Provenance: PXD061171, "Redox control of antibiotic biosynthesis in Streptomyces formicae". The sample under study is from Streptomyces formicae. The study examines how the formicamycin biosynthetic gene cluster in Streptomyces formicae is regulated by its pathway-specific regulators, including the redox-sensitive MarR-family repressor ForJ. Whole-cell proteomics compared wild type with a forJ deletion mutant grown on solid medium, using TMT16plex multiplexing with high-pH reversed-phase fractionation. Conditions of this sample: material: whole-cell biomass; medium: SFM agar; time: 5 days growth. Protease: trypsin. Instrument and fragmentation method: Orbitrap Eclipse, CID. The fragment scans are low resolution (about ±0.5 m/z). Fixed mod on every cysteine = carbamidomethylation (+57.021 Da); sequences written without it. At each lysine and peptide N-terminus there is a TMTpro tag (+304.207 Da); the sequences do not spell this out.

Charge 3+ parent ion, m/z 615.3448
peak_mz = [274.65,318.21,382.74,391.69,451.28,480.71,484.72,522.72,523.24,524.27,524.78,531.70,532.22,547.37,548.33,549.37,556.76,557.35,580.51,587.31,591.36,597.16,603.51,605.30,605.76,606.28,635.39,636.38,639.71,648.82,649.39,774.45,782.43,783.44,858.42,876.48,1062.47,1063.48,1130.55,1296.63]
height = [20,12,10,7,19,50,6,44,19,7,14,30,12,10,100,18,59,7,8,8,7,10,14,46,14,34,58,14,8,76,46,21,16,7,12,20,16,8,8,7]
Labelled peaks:
274.65  y2++
318.21  y3++
391.69  y4++
451.28  y1+
484.72  y5++
522.72  b7-H2O++
531.70  b7++
548.33  y2+
549.37  y2+ 13C
556.76  y7++
605.30  b8++
635.39  y3+
636.38  y3+ 13C
639.71  b9-H2O++
648.82  b9++
782.43  y4+
783.44  y4+ 13C
858.42  b6-H2O+
876.48  b6+
1062.47  b7+
1063.48  b7+ 13C
1296.63  b9+
Proposed peptide: QLDAGSWFSPK
Estimated confidence: confident, 99%
Formula: C73[13C]14H132N16[15N]4O23
Monoisotopic mass: 1843.0125 Da
Error: +0.0 ppm
Share of listed intensity explained: 67%
Protein: Glycerophosphoryl diester phosphodiesterase (KY5_1899, A0A291Q610)
Taxon: Streptomyces formicae
Precursor neutral mass: 1843.013 Da
Order not fixed by the main ion series: Q1-A4, G5-S6